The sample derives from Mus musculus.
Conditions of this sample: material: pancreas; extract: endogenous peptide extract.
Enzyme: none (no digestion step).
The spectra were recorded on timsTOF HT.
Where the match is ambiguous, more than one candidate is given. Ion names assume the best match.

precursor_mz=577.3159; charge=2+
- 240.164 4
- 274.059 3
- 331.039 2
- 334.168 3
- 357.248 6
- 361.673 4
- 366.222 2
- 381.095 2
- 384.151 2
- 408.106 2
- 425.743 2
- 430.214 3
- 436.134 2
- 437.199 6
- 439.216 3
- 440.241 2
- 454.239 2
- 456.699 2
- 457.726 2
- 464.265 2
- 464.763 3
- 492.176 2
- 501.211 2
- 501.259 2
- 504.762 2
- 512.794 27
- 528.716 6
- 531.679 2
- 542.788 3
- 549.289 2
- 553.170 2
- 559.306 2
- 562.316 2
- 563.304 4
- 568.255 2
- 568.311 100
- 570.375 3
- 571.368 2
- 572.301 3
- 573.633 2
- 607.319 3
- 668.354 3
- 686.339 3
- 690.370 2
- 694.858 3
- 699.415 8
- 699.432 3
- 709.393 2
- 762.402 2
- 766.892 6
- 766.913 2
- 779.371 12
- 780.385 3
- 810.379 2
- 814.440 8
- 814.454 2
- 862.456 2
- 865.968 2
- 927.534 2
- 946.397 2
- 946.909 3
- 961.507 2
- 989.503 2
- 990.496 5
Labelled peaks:
y3 +PIK: 357.248
y5 +RG: 570.375
y6 +E: 699.415
y7 +D: 814.440
y8 +I: 927.534
y8 2+: 464.265
y9 2+ +P: 512.794
b4-H2O: 437.199
b6-H2O 2+: 361.673
b7-H2O: 779.371
b9-H2O: 989.503
b9-NH3: 990.496
precursor-H2O 2+: 568.311
Top hit: EPIDERGPIK, firm, 99%
Elemental formula: C50H84N14O17 | Intensity explained: 59% | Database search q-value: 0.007 | Protein's organism: Mus musculus | Neutral mass: 1152.617 Da